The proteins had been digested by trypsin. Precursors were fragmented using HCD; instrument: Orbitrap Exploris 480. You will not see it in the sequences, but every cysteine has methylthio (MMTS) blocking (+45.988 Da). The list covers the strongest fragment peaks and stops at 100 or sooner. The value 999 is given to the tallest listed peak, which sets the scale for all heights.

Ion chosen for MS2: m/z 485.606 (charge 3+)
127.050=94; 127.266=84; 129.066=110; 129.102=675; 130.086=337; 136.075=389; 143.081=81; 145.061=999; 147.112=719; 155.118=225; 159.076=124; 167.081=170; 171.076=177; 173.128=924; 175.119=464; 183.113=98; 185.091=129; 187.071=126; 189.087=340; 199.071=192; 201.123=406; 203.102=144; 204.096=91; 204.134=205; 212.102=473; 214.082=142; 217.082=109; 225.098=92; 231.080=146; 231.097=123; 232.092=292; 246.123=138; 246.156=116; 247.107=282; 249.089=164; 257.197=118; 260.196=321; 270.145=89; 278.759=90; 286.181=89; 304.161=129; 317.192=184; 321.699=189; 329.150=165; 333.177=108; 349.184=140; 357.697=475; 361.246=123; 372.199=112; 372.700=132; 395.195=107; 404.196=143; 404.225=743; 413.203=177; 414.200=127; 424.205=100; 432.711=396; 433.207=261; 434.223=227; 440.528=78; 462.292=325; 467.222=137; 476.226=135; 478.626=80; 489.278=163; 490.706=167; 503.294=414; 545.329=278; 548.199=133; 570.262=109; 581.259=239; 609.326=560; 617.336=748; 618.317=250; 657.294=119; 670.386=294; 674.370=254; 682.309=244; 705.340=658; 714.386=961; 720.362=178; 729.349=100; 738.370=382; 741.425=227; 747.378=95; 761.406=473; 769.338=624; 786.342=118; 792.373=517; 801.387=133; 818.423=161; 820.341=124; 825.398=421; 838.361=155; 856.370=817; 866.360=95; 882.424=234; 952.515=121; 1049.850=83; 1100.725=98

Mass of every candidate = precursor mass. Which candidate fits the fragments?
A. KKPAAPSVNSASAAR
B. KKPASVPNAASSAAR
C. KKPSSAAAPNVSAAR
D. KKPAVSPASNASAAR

Option C: KKPSSAAAPNVSAAR. Matches among the b and y ions: 6 for A, 7 for B, 13 for C and 7 for D.

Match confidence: 99%
Peak identities: 129.102 is b2²⁺; 175.119 is y1; 246.156 is y2; 257.197 is b2; 317.192 is y3; 349.184 is y7-NH3²⁺; 357.697 is y7²⁺; 404.225 is y4; 414.200 is internal PSSAA; 503.294 is y5; 617.336 is y6; 670.386 is b7; 714.386 is y7; 741.425 is b8; 952.515 is b10
Further peaks fit a co-eluting peptide: SGSEM(+15.99)TTLK [z=2] - 145.061 is b2; 147.112 is y1; 232.092 is b3; 260.196 is y2; 361.246 is y3; 462.292 is y4; 609.326 is y5; 738.370 is y6; 825.398 is y7; 882.424 is y8